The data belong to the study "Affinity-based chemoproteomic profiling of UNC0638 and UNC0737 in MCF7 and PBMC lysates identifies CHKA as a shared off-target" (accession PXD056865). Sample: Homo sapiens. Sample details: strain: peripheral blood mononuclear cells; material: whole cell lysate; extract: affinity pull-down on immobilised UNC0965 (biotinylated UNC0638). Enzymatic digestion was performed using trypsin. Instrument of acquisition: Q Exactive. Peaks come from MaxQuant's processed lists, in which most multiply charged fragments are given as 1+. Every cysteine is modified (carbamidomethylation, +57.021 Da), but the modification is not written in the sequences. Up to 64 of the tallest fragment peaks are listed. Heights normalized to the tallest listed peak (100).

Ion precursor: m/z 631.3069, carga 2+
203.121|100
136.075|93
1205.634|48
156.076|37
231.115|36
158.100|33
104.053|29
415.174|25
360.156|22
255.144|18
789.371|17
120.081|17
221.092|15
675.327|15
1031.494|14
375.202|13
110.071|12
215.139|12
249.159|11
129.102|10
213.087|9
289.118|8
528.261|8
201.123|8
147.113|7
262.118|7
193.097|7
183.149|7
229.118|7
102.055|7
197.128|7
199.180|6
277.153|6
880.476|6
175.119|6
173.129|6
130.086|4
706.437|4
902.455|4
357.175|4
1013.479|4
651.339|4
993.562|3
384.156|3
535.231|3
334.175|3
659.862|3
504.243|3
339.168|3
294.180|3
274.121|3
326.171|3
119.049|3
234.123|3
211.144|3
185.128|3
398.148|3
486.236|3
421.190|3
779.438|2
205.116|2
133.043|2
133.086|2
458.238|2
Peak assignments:
m/z 175.119: y1
m/z 789.371: y6
m/z 902.455: y7
m/z 1031.494: y8
m/z 231.115: b2
m/z 360.156: b3
m/z 1013.479: y8-H2O
m/z 203.121: a2
m/z 339.168: QEV-H2O internal
m/z 357.175: QEV internal
m/z 102.055: Imm-E
m/z 104.053: Imm-M
Peptide call: MVELEQEVER - probable, 90%
From protein: Isoform 2 of 2-oxoglutarate and iron-dependent oxygenase domain-containing protein 2 (OGFOD2, Q6N063-2)
Residues: 1-10
Protein's organism: Homo sapiens